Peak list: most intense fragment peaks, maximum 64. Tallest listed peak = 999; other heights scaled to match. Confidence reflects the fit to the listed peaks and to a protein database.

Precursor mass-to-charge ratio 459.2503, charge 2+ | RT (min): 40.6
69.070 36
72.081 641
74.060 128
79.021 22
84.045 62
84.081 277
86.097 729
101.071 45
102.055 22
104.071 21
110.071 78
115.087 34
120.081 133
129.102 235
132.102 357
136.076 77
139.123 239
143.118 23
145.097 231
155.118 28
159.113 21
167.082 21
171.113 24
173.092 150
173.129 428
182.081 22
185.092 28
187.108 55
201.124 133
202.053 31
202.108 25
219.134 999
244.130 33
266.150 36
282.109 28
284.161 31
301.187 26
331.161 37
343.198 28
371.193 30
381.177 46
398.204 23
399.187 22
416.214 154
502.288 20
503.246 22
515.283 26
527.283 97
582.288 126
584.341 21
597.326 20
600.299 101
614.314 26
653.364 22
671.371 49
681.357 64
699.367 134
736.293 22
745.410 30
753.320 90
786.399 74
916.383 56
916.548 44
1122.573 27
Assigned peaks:
132.102 y1
219.134 y2
502.288 y5
745.410 y7
173.092 b2
301.187 b3
416.214 b4
600.299 b6
699.367 b7
786.399 b8
201.124 y2-H2O
284.161 b3-NH3
398.204 b4-H2O
399.187 b4-NH3
582.288 b6-H2O
681.357 b7-H2O
74.060 a1
145.097 a2
671.371 a7
159.113 int SV-CO
167.082 int PS-H2O
185.092 int PS
187.108 int SV
244.130 int KD
371.193 int PSVS
72.081 imm(V)
84.081 imm(K-NH3)
86.097 imm(L/I)
Rank 1: TAKDPSVSI
Assignment confidence: 99%
Molecular formula: C39H68N10O15; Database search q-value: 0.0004; Order not shown by the fragments: T1-A2, P5-S6

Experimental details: Species listed for the study: Homo sapiens and Human immunodeficiency virus 1. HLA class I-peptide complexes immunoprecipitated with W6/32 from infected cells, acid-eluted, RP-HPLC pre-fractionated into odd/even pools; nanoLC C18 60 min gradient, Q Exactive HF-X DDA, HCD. Was there a digestion step? No, the peptides were measured without protease treatment.